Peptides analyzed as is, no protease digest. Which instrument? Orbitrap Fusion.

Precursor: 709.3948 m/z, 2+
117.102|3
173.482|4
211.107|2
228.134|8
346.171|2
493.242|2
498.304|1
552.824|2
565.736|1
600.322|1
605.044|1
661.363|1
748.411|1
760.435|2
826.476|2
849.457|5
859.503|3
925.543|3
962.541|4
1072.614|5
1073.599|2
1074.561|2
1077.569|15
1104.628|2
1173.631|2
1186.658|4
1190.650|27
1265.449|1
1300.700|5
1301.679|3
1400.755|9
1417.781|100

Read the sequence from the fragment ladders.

The neutral mass is 1416.775 Da for the 2+ precursor at m/z 709.3948.

y ladder from the C-terminus, baseline water + proton = 19.018:
y ion 346.171: +327.153 = residues left unassigned
y ion 493.242: +147.071 = F
y ion 748.411: +255.169 = a mass that would fit R + V
y ion 849.457: +101.046 = T
y ion 962.541: +113.084 = L/I
y ion 1077.569: +115.028 = D
y ion 1190.650: +113.081 = L/I
Whole peptide (MH+) minus the last y ion: 227.13 = a mass that would fit A + R, or L/I + N, or Q + V

b series (read from the N-terminus; start 1.007, a proton):
b2 228.134: +227.127 = a mass that would fit A + R, or L/I + N, or Q + V
b ion 826.476: +598.342 = residues left unassigned
b ion 925.543: +99.067 = V
b ion 1072.614: +147.071 = F
b ion 1186.658: +114.044 = N
b ion 1300.700: +114.042 = N
MH+ less water exceeds the last b ion by 99.07, corresponding to V

Between the cleavages of b 826.476 and y 748.411, by the precursor mass: 156.10 = R

Putting the steps together: {227.127}LDLTRVFNNV. This is not a full sequence. Read L as L or I.

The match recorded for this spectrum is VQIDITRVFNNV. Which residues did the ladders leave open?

227.127: VQ, 227.127 by calculation
Whole peptide: calculated 1416.773 Da, measured 1416.775.

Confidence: near certain
Assigned peaks: {"y3": 346.17, "y4": 493.24, "y6": 748.41, "y7": 849.46, "y8": 962.54, "y9": 1077.57, "y10": 1190.65, "b2": 228.13, "b7": 826.48, "b8": 925.54, "b9": 1072.61, "b10": 1186.66, "b11": 1300.70, "y10-NH3": 1173.63, "y11-NH3": 1301.68, "b2-NH3": 211.11, "precursor": 1417.78}